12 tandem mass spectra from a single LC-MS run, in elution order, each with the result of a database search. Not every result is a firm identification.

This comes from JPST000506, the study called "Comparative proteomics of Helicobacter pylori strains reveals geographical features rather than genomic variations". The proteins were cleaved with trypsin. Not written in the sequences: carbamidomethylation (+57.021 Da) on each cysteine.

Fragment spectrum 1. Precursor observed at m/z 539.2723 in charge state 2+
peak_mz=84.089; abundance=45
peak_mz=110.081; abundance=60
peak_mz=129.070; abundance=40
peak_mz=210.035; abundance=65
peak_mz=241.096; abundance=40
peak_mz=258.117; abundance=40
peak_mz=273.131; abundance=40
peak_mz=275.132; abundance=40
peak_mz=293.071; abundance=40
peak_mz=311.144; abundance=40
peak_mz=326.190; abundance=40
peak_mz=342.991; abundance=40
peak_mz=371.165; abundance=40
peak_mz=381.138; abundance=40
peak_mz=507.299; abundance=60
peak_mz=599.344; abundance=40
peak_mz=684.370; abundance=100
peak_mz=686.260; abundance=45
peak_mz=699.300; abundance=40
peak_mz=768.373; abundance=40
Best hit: not identified
Neutral mass: 1076.530 Da

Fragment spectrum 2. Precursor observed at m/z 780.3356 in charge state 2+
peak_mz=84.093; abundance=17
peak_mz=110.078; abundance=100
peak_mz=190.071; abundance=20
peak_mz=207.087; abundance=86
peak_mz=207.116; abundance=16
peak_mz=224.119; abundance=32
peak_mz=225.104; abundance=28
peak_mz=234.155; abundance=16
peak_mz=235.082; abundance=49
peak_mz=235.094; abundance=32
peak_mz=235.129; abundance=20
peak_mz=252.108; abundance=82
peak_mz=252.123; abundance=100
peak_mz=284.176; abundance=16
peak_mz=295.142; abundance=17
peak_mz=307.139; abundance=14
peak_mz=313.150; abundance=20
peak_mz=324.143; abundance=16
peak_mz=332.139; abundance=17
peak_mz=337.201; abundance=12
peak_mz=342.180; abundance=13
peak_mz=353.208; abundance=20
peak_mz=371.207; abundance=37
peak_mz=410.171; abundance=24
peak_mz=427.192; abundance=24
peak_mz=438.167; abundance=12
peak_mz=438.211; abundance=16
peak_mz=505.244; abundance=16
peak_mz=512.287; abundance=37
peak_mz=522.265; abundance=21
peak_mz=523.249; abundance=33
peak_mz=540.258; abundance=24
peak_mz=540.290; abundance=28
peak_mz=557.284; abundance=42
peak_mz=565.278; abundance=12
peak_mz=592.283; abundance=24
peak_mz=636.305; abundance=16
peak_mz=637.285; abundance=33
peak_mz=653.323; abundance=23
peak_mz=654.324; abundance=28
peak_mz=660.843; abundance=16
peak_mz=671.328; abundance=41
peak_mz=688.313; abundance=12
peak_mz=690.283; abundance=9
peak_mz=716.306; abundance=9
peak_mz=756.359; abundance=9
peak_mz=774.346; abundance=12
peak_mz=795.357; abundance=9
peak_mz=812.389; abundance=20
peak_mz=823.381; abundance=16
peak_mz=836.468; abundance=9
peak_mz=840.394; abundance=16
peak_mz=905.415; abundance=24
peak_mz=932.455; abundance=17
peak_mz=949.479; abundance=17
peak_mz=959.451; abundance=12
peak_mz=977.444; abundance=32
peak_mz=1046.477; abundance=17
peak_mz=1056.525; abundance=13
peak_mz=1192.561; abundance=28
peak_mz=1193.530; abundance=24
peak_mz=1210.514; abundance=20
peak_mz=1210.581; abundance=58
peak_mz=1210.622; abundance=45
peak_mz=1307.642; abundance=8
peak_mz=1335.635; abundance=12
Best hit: no reliable match
Neutral mass: 1558.657 Da

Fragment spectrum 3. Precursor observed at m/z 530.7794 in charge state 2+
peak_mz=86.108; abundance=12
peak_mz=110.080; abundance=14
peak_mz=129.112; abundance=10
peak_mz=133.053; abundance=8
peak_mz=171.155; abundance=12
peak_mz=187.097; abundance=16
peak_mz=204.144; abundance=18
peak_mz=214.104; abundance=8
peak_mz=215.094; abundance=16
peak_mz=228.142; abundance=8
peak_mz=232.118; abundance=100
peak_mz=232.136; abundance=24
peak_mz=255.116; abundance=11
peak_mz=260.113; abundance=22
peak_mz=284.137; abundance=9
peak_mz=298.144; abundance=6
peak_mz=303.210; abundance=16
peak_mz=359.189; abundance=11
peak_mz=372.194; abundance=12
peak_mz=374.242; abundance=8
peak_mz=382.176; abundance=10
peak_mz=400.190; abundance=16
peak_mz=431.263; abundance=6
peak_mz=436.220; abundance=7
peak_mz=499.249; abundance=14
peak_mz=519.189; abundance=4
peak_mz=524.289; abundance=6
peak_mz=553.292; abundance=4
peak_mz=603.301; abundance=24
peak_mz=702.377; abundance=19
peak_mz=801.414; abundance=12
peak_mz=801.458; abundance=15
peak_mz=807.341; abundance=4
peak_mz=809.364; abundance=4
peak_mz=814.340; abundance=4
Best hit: no confident match
Neutral mass: 1059.544 Da

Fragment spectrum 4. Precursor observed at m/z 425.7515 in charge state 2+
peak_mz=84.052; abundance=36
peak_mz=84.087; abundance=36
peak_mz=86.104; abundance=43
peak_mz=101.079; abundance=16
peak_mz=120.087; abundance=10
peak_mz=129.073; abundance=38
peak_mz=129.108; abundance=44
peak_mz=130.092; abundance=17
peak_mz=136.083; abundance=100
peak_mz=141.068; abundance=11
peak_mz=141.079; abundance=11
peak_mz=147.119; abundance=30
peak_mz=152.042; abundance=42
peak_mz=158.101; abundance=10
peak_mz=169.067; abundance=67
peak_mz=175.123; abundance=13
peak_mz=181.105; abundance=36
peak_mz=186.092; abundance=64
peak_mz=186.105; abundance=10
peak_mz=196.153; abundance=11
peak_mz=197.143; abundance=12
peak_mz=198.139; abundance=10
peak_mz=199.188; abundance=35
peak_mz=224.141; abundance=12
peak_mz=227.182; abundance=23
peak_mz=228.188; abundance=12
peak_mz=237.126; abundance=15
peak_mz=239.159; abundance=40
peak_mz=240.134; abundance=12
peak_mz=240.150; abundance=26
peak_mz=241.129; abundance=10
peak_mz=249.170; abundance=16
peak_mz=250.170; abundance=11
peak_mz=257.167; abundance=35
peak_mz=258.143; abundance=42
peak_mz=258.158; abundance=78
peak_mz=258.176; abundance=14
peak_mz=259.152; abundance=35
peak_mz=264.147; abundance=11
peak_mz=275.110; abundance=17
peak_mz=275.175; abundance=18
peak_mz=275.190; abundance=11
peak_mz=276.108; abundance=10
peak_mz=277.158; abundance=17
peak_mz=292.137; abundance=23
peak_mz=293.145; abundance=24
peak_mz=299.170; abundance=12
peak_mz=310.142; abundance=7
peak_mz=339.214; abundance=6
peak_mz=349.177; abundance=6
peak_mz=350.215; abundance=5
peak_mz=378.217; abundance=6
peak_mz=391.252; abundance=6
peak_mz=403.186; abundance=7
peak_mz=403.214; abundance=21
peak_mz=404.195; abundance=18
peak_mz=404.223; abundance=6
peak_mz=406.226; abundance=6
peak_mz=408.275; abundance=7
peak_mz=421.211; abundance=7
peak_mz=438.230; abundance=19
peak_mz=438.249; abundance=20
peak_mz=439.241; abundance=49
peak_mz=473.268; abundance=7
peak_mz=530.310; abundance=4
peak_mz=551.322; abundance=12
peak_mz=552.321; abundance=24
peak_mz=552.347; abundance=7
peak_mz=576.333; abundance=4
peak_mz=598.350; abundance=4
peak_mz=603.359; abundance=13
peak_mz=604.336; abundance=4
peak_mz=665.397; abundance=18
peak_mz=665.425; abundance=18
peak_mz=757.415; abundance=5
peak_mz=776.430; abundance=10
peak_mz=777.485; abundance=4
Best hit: no reliable match
Neutral mass: 849.488 Da

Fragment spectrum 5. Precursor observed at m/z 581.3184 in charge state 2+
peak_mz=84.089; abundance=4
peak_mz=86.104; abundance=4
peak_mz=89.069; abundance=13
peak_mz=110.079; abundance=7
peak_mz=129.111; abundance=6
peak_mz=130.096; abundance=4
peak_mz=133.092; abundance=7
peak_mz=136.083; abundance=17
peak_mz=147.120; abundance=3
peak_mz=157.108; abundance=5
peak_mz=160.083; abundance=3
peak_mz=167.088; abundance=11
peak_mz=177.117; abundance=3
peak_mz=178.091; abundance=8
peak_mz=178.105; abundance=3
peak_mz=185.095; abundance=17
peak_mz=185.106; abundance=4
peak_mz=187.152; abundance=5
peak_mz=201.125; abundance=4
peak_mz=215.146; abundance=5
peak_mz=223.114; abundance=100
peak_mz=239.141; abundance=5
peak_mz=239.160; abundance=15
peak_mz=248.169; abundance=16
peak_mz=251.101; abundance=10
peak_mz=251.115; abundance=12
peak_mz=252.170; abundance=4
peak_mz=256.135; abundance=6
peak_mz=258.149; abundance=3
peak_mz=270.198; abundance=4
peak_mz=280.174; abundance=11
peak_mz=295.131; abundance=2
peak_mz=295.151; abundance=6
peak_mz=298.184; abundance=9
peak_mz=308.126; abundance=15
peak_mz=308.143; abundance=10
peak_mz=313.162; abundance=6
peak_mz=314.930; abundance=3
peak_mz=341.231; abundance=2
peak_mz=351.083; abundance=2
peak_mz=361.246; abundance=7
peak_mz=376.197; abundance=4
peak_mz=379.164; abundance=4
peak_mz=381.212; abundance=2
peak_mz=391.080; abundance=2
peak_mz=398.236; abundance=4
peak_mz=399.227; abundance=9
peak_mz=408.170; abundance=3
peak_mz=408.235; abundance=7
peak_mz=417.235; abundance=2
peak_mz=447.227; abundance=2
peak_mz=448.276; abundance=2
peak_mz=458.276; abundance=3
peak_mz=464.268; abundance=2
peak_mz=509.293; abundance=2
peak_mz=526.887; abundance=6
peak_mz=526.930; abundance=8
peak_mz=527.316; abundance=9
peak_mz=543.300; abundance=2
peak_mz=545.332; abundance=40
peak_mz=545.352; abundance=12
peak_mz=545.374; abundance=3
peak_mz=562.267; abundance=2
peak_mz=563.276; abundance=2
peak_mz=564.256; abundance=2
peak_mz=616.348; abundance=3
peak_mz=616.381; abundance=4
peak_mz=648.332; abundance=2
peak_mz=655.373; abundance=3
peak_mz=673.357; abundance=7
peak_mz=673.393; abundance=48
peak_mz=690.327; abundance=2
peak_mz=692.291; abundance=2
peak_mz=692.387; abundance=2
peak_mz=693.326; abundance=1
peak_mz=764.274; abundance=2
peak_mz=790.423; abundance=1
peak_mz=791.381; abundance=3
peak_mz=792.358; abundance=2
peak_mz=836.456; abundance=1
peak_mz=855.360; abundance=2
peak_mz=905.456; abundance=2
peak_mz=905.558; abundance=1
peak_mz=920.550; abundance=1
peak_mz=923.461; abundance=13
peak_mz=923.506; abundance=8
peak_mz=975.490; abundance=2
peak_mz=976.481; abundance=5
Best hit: unidentified
Neutral mass: 1160.622 Da

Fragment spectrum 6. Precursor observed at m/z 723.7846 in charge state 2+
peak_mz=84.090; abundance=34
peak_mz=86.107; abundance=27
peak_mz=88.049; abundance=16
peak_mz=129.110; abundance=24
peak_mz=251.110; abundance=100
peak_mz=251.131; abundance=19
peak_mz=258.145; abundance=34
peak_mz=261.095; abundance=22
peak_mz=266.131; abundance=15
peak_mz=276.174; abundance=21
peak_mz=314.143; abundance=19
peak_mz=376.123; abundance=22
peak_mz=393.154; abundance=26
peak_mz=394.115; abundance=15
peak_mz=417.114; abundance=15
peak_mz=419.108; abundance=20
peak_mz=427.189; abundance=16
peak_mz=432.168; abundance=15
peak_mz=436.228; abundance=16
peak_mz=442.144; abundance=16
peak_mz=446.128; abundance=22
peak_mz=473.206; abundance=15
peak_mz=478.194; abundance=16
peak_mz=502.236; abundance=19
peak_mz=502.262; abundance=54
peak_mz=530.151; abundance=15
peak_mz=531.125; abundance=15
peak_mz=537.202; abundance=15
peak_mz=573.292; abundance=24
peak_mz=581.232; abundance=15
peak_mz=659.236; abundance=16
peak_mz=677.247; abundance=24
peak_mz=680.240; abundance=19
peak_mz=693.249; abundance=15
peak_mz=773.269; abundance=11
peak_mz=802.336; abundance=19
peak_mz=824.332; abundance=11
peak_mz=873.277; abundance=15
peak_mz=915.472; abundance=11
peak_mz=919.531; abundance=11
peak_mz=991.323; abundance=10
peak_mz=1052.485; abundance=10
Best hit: unidentified
Neutral mass: 1445.555 Da

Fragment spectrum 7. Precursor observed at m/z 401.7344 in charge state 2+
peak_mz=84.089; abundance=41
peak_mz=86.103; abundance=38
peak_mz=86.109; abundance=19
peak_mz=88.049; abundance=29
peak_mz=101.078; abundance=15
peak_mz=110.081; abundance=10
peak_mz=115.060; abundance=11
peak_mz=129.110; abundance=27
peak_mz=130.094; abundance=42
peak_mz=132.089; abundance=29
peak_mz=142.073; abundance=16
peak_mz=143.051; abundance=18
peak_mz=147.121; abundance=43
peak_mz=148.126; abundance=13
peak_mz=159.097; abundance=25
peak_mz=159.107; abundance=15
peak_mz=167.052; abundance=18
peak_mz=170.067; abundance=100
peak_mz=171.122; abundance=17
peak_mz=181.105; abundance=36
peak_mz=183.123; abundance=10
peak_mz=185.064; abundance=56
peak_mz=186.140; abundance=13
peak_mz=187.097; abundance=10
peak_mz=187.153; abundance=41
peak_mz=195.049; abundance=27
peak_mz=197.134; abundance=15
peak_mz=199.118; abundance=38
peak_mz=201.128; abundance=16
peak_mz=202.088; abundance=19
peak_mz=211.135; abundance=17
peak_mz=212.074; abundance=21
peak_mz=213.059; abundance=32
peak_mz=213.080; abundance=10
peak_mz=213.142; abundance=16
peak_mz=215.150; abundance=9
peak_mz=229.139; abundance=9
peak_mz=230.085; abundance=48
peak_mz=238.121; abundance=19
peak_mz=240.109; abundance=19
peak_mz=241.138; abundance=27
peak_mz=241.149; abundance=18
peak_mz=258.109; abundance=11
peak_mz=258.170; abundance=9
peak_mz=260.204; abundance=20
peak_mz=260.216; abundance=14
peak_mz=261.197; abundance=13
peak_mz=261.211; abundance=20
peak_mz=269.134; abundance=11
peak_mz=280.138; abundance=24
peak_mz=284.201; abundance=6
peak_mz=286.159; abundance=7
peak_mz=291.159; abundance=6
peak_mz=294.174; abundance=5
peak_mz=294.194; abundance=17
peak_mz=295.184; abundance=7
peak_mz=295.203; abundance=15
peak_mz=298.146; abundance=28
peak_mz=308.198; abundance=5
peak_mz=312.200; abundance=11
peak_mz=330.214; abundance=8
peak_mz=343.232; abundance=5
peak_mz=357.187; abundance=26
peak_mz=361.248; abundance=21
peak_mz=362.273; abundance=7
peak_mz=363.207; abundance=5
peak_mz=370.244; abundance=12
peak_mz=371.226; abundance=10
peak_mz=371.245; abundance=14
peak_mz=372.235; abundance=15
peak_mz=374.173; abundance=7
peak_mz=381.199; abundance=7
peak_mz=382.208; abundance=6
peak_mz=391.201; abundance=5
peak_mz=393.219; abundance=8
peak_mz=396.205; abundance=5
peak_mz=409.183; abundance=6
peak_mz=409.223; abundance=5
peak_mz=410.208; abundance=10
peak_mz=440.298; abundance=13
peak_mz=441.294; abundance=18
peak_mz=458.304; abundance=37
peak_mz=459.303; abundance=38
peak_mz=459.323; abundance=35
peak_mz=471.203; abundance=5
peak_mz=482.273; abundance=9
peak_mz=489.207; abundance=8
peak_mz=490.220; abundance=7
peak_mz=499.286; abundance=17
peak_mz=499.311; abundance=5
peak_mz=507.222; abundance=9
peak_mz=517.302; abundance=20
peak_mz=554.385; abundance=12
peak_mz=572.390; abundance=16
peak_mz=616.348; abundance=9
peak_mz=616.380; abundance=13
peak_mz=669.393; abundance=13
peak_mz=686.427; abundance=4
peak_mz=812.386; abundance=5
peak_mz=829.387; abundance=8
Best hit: unassigned
Neutral mass: 801.454 Da

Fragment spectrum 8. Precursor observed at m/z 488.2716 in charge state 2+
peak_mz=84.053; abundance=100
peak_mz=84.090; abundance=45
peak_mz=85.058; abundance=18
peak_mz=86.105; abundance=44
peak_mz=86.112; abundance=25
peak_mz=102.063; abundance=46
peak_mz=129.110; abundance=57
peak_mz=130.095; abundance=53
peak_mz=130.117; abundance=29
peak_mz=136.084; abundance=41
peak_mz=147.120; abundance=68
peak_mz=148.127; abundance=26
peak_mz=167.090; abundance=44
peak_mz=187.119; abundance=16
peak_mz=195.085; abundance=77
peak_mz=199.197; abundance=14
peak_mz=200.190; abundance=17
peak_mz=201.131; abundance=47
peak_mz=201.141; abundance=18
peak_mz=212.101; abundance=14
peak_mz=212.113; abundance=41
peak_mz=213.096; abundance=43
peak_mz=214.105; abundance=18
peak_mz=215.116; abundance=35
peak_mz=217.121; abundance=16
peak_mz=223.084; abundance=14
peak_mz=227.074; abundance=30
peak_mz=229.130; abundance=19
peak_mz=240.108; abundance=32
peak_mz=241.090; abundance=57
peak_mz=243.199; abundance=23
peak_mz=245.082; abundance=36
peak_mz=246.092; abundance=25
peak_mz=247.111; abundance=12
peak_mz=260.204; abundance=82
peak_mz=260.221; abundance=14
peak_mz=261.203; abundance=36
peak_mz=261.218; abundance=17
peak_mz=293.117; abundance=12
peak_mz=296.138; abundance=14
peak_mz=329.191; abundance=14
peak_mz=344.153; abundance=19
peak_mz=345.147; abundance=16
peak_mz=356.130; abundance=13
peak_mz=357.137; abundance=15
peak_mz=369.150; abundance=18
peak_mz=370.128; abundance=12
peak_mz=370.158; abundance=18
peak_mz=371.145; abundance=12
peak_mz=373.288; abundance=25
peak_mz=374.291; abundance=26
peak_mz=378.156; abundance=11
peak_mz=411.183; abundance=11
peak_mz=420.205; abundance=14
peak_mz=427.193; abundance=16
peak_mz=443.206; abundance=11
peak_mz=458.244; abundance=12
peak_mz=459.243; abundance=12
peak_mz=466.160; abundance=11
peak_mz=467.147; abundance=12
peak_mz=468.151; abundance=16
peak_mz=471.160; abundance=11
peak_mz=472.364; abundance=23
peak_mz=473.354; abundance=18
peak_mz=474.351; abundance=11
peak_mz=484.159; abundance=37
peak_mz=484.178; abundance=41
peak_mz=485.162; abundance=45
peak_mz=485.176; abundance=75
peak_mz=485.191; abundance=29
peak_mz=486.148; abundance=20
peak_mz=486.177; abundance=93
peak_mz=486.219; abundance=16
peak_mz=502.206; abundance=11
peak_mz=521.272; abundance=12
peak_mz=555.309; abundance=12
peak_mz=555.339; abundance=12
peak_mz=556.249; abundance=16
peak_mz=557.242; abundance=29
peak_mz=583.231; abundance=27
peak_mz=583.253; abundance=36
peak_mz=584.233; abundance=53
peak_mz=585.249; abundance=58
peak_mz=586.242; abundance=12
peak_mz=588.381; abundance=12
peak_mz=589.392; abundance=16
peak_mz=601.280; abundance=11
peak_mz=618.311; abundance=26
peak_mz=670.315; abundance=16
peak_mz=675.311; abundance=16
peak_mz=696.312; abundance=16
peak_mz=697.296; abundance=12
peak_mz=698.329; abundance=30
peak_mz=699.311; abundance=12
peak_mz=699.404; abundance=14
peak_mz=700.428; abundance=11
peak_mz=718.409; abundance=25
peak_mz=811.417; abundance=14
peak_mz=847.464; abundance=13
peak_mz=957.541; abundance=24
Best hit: unidentified
Neutral mass: 974.529 Da

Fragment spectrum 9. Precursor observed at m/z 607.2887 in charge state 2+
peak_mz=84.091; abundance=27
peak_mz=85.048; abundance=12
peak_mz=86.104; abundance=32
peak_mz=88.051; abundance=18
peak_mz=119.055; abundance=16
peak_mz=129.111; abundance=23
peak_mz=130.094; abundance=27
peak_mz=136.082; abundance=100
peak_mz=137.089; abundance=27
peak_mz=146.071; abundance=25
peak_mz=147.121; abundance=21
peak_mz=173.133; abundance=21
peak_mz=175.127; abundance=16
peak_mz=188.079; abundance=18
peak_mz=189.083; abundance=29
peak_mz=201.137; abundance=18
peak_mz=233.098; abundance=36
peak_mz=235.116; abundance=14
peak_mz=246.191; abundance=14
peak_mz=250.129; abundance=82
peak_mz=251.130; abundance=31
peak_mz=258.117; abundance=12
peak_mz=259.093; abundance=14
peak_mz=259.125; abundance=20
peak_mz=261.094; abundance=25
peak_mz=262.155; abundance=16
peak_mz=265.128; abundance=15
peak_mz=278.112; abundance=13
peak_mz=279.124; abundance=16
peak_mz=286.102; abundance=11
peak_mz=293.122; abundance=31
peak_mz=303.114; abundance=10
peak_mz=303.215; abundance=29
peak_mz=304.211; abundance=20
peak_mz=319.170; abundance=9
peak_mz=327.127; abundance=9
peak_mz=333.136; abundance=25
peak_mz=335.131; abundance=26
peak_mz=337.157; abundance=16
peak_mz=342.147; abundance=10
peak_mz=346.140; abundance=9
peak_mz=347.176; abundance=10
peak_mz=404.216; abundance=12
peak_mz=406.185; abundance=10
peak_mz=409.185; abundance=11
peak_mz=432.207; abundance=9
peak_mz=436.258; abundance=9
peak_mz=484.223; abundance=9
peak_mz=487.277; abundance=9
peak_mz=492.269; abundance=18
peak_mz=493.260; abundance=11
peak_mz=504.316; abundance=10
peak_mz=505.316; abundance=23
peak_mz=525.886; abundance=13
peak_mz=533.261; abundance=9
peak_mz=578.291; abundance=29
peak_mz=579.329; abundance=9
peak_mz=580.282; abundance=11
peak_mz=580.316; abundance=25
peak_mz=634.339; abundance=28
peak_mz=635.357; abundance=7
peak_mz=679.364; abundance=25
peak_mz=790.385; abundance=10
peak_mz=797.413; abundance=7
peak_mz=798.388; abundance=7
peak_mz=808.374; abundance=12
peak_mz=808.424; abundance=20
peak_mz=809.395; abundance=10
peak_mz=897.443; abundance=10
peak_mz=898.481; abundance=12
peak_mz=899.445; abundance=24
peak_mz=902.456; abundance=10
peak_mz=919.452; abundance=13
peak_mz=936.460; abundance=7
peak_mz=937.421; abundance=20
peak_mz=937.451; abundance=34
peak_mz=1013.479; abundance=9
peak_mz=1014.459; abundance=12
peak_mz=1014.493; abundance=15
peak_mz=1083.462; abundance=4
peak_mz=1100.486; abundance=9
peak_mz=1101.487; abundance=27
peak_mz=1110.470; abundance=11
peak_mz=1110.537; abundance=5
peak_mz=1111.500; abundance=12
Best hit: not identified
Neutral mass: 1212.563 Da

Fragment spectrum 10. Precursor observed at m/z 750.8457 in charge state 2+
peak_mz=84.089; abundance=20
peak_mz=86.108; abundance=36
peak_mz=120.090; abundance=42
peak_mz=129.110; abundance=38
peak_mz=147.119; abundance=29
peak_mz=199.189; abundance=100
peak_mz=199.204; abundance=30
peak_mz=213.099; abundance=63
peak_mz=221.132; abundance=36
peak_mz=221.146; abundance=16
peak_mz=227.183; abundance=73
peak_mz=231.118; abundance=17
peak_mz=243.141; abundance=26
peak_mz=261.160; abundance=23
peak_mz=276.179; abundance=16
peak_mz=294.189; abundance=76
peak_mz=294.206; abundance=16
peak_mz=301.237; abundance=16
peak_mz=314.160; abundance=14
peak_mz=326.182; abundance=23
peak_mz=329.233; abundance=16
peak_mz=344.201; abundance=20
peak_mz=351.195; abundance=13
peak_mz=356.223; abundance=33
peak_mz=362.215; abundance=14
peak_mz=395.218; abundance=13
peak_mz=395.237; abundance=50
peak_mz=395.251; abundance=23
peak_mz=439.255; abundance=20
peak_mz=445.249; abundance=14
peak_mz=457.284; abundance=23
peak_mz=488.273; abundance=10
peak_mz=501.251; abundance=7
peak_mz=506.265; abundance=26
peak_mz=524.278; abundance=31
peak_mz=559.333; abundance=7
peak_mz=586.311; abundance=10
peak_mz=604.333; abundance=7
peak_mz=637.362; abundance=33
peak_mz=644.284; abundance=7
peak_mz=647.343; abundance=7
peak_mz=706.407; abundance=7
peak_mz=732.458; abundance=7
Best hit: none found
Neutral mass: 1499.677 Da

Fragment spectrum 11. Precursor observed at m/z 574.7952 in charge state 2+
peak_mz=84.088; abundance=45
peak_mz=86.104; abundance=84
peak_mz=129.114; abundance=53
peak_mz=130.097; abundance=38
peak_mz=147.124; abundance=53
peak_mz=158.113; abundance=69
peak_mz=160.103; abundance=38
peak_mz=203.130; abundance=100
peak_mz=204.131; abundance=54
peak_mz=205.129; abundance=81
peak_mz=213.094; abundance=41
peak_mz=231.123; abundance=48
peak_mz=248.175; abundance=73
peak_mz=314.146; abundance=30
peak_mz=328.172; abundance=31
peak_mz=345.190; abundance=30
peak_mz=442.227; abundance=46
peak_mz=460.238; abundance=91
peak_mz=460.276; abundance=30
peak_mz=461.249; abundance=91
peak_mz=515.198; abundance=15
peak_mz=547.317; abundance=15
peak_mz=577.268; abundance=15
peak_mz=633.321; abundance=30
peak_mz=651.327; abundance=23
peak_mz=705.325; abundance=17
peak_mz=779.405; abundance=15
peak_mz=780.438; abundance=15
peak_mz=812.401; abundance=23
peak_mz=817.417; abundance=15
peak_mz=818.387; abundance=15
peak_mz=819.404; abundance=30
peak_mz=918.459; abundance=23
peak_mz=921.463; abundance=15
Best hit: no reliable match
Neutral mass: 1147.576 Da

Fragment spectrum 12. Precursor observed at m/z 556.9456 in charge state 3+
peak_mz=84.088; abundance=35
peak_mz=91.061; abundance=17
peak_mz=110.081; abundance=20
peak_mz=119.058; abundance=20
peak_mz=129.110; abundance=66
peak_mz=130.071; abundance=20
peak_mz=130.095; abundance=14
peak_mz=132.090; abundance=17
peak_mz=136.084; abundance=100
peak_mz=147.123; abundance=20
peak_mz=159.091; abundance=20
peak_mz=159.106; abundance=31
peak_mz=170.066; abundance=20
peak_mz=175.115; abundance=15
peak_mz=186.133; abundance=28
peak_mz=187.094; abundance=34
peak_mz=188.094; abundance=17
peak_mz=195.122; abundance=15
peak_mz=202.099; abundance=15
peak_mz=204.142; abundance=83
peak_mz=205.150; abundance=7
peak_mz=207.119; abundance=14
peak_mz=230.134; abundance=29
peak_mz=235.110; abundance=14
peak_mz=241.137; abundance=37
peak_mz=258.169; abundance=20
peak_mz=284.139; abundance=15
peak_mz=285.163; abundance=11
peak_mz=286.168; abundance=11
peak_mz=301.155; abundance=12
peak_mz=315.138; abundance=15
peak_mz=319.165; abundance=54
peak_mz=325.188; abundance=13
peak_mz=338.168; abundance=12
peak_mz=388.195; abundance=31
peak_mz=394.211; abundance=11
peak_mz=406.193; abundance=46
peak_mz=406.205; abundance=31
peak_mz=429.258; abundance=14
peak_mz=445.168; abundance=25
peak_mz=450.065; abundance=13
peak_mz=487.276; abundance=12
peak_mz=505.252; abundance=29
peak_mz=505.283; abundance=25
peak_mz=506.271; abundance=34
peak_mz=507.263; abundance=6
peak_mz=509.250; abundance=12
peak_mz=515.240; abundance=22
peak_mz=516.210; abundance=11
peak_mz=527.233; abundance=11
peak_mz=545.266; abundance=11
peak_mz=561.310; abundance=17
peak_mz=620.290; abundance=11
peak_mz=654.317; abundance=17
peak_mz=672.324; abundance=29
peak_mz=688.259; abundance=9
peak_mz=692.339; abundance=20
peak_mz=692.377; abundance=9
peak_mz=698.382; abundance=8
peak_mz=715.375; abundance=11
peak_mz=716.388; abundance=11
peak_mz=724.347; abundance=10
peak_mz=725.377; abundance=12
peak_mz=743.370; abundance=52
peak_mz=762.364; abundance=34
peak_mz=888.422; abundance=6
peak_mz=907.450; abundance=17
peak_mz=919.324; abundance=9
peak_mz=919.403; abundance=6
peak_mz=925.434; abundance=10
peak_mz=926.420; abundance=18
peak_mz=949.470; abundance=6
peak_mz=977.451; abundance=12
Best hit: KVNSDQAYAWVSDGK with an M+1 precursor (0.85)
Elemental formula: C73H110N20O25
Matched intensity: 25%
Neutral mass: 1667.815 Da (M+1 peak)
Order not fixed by the main ion series: K1-S4, D5-Q6, D13-K15
Marked peaks:
immonium W 159.091
y(3)-H2O 301.155
y(3) 319.165
b(3)-NH3 325.188
y(4) 406.193
internal NSDQ 445.168
y(5) 505.252
b(5)-NH3 527.233
y(11)^2 620.290
b(6)-H2O 654.317
b(6) 672.324
b(7) 743.370
y(7) 762.364
b(8)-H2O 888.422
y(8) 925.434
a(9) 949.470
b(9) 977.451